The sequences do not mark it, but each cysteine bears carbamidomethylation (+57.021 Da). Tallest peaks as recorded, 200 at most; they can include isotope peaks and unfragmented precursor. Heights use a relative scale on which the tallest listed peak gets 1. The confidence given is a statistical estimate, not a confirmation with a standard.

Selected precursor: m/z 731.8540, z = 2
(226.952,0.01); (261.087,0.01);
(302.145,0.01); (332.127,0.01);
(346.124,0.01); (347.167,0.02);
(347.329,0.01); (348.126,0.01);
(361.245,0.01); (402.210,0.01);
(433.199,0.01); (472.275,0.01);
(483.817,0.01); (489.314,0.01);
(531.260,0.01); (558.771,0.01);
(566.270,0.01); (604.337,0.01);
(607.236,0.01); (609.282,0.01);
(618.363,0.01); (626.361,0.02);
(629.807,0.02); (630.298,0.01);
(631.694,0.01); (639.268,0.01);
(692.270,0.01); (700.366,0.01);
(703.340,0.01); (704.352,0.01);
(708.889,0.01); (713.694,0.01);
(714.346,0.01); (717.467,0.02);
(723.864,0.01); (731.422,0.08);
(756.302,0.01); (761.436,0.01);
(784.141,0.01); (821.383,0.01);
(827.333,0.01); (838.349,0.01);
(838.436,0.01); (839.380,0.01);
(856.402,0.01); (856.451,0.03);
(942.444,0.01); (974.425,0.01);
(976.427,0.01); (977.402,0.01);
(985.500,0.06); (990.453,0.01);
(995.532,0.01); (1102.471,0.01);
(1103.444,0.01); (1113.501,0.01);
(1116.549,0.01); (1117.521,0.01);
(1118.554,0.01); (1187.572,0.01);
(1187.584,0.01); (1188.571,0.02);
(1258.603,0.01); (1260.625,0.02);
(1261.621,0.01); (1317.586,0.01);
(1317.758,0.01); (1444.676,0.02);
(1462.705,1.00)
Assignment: GFAAMEETHQK(hib)K, probability 35%
Annotation: [(361.245, "y2"), (626.361, "y4"), (856.451, "y6"), (985.500, "y7"), (558.771, "y8 2+"), (1187.572, "y9"), (1258.603, "y10"), (629.807, "y10 2+"), (703.340, "y11 2+"), (347.167, "b4"), (472.275, "y3-NH3"), (838.436, "y6-H2O"), (1462.705, "prec"), (1188.571, "y9 isotope")]

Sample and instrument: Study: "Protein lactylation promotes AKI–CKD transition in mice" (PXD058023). The sample was taken from Mus musculus. The sample: material: kidney. Digestion of the proteins employed trypsin. For these measurements the instrument was timsTOF Pro. Fragments with a clear isotope pattern were recalculated as singly charged ions.